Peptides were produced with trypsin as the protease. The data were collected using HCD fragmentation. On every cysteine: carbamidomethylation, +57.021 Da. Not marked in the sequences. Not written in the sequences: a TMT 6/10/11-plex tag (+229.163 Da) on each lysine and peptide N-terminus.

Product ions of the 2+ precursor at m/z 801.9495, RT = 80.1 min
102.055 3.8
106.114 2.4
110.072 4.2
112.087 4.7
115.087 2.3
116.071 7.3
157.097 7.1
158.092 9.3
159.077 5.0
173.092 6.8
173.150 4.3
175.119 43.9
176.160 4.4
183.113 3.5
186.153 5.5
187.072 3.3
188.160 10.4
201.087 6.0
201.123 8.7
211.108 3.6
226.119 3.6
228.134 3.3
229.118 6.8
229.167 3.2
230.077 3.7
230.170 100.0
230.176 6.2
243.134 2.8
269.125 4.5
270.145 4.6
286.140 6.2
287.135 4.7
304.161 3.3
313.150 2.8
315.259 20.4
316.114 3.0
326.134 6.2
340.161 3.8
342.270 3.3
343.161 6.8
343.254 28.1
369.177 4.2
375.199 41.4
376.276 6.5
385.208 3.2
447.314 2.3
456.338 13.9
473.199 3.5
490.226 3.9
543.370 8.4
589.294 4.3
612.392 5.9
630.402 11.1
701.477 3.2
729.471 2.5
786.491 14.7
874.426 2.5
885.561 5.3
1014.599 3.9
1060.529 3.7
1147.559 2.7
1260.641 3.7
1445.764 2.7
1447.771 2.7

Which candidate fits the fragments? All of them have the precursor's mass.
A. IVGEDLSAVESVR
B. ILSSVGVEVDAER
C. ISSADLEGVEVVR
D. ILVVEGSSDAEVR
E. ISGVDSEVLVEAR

B (ILSSVGVEVDAER).

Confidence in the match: almost certain, 99%
Ion assignments:
102.055,immonium E
112.087,immonium R-17
157.097,int. VG
158.092,y1-17
159.077,int. DA-28
173.092,int. AE-28
175.119,y1
183.113,int. LS-18
187.072,int. DA
201.087,int. AE
201.123,int. LS
211.108,int. VE-18
229.118,int. VE
230.170,tag ion
286.140,int. GVE
287.135,y2-17
304.161,y2
315.259,a1
316.114,int. DAE
343.254,b1
375.199,y3
385.208,int. VGVE
456.338,b2
473.199,y4-17
490.226,y4
543.370,b3
589.294,y5
612.392,b4-18
630.402,b4
701.477,a5
729.471,b5
786.491,b6
874.426,y8
885.561,b7
1014.599,b8
1060.529,y10
1147.559,y11
1260.641,y12